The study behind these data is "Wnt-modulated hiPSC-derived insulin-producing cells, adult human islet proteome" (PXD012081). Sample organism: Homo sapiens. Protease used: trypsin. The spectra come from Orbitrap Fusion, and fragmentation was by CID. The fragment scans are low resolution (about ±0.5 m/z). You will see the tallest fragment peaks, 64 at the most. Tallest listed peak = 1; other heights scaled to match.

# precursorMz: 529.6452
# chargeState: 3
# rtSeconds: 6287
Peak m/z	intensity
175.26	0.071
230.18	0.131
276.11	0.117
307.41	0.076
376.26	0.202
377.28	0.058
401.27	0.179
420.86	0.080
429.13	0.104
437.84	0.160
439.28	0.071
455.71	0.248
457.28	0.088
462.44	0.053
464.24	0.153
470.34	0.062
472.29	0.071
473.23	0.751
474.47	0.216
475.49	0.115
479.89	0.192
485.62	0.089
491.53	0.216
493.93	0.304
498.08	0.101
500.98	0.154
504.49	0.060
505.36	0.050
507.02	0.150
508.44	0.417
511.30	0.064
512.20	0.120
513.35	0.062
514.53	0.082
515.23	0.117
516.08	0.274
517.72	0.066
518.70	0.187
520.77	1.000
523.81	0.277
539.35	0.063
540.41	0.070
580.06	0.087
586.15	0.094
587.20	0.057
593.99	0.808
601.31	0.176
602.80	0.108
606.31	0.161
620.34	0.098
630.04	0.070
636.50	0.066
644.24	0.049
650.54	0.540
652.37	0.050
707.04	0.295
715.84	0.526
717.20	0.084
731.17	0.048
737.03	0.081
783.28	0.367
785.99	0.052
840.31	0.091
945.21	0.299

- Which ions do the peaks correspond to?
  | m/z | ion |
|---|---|
| 175.26 | y1 |
| 401.27 | y3 |
| 601.31 | y5 |
| 606.31 | y10^2 |
| 429.13 | b5^2 |
| 493.93 | b6^2 |
| 593.99 | b8^2 |
| 650.54 | b9^2 |
| 707.04 | b10^2 |
| 470.34 | y8-H2O^2 |
| 515.23 | b2-H2O |
| 520.77 | b7-H2O^2 or b7-NH3^2 |
| 523.81 | parent-H2O^3 |

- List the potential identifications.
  {"(tmt)-FRPLNEAEILR": "99%"}

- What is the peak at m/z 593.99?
  What appears at m/z 593.99 is b8^2, namely the first 8 residues (FRPLNEAE), charge 2+.